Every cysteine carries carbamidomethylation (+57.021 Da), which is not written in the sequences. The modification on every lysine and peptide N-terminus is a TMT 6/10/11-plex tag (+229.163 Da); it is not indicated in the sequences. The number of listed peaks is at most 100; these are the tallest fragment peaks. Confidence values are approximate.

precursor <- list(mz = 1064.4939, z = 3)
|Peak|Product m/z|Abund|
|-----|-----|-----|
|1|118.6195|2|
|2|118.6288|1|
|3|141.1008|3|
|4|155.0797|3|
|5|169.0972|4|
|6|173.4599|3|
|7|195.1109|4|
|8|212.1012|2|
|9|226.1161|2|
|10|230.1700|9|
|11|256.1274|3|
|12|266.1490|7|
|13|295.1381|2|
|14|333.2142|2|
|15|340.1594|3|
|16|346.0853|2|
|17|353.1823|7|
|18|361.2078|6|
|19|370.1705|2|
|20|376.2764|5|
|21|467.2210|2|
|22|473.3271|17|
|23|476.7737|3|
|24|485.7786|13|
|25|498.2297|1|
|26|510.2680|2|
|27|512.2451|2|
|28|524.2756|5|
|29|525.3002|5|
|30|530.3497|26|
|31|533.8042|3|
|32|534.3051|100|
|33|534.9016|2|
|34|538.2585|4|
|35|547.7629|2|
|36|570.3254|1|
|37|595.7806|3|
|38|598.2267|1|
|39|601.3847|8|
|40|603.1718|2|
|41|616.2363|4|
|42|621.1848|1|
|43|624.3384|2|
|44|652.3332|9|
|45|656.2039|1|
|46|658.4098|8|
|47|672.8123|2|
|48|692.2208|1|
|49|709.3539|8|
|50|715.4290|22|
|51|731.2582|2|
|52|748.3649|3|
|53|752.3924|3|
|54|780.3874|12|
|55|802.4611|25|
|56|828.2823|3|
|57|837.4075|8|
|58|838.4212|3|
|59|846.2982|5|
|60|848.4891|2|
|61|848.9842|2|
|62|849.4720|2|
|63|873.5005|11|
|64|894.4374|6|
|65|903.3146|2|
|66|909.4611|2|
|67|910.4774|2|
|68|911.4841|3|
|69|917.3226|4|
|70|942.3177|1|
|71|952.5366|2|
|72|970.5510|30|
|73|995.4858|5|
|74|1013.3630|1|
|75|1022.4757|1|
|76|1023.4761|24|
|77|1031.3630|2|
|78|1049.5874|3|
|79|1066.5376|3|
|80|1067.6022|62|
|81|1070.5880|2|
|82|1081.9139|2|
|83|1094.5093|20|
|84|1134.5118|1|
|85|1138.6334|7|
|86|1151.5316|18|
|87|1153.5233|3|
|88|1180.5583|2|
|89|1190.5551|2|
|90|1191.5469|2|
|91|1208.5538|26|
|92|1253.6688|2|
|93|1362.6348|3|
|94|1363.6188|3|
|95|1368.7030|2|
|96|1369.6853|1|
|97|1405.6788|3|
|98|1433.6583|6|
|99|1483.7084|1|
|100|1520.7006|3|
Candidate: MYQGAGGEAGGPGASGMDDDAPPASGGAGPK
Match confidence: confident
Not ruled out: none
Intensity explained: 86%
Cleavages seen: 28 of 30
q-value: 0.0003
Precursor neutral mass: 3190.460 Da
Residues the ladder does not order: P12-G13, G16-M17
Peak annotations: 534.3051 y10++, 1067.6022 y10+, 970.5510 y9+, 530.3497 y3+, 1208.5538 b11+, 802.4611 y7+, 1023.4761 b8+, 715.4290 y6+, 1094.5093 b9+, 1151.5316 b10+, 473.3271 y2+, 485.7786 y9++, 780.3874 b5+, 873.5005 y8+, 652.3332 b3+, 230.1700 whole tag, 658.4098 y5+, 837.4075 b6+, 601.3847 y4+, 709.3539 b4+, 353.1823 int(PPAS), 266.1490 int(APP), 1138.6334 y11+, 361.2078 b1+, 894.4374 b7+, 1433.6583 b14+, 995.4858 a8+, 525.3002 y10-H2O++, 524.2756 b2+, 376.2764 y1+, 169.0972 int(AP), 195.1109 int(PP), 155.0797 int(GP), 752.3924 a5+, 1362.6348 b13+, 1405.6788 a14+, 141.1008 int(AP-CO), 476.7737 y9-H2O++, 1520.7006 b15+, 1049.5874 y10-H2O+, 256.1274 int(PAS), 370.1705 int(PGASG), 1253.6688 y12+, 952.5366 y9-H2O+, 212.1012 int(GGP), 1180.5583 a11+, 1368.7030 y13+, 1191.5469 b11-NH3+, 624.3384 a3+, 346.0853 int(DDD), 1190.5551 b11-H2O+, 333.2142 a1+, 467.2210 int(PPASGG), 226.1161 int(PGA), 1483.7084 y14+, 1134.5118 b10-NH3+

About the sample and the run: Source organism: Arabidopsis thaliana. Sample conditions: material: seedling. Enzymatic digestion was performed using trypsin. MS2 spectra: HCD, acquired on Q Exactive.